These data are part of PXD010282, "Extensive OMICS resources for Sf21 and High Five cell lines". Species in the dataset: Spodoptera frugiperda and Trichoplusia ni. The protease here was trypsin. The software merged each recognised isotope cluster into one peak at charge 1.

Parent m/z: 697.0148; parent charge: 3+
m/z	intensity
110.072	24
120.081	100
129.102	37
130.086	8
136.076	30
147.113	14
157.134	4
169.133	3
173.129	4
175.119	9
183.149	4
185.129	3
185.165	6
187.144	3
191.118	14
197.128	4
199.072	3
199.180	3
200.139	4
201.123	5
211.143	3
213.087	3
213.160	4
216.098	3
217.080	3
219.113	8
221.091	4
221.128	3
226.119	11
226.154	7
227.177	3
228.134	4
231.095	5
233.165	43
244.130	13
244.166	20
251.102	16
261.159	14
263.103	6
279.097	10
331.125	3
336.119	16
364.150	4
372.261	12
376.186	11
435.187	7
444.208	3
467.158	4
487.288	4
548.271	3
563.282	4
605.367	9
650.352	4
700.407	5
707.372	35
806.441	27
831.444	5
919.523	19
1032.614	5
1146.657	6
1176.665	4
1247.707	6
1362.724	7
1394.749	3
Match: IFDYGMDTNLLVGYDKPK - very high
PTMs: none; Chemical formula: C96H145N21O29S; Monoisotopic mass: 2088.0238 Da; Matched intensity: 78%; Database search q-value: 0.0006; Source protein: Uncharacterized protein LOC118280646 isoform X1 (LOC118280646, A0A9R0DXE5); Observed mass: 2088.023 Da; Order not shown by the fragments: I1-F2, Y4-M6
Fragment annotation: 120.081 -> imm F, 233.165 -> a2, 129.102 -> y1-18, 707.372 -> y6, 136.076 -> imm Y, 806.441 -> y7, 244.166 -> y2, 919.523 -> y8, 336.119 -> int(DYG), 251.102 -> int(DY-28), 147.113 -> y1, 261.159 -> b2, 244.130 -> int(DK), 372.261 -> y3, 376.186 -> b3, 279.097 -> int(DY), 130.086 -> y1-17, 226.154 -> y2-18, 435.187 -> int(VGYD), 1362.724 -> y12, 263.103 -> int(FD), 185.165 -> int(LV-28), 1146.657 -> y10, 1247.707 -> y11, 1032.614 -> y9, 650.352 -> y5, 487.288 -> y4, 213.160 -> int(LV), 228.134 -> int(NL), 467.158 -> int(DYGM), 221.091 -> int(YG), 200.139 -> int(NL-28), 216.098 -> int(TN), 444.208 -> int(DTNL), 199.180 -> int(LL-28), 227.177 -> int(LL), 331.125 -> int(DTN), 199.072 -> int(DT-18), 217.080 -> int(DT)